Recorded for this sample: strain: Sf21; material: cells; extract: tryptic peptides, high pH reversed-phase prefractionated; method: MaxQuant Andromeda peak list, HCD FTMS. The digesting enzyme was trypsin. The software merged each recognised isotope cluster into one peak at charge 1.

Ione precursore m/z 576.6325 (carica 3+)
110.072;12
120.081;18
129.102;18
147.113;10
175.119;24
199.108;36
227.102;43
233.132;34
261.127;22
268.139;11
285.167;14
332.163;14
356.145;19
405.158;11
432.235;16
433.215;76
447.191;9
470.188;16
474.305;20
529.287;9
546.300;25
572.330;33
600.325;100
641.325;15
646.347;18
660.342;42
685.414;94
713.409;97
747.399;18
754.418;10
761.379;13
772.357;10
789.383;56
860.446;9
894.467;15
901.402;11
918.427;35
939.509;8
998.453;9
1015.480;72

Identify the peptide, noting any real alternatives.
1) QRFPALPEENIGNSR, very high

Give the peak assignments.
imm. F = 120.081, y1 = 175.119, int PE-CO = 199.108, int PE = 227.102, b2-NH3 = 268.139, b2 = 285.167, int PEE = 356.145, b3 = 432.235, y4 = 433.215, int PEEN = 470.188, b4 = 529.287, y5 = 546.300, a5 = 572.330, b5 = 600.325, y6 = 660.342, a6 = 685.414, b6 = 713.409, y7-NH3 = 772.357, y7 = 789.383, y8-NH3 = 901.402, y8 = 918.427, b8 = 939.509, y9-NH3 = 998.453, y9 = 1015.480

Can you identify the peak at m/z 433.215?
What appears at m/z 433.215 is y4, namely the last 4 residues (GNSR), charge 1+.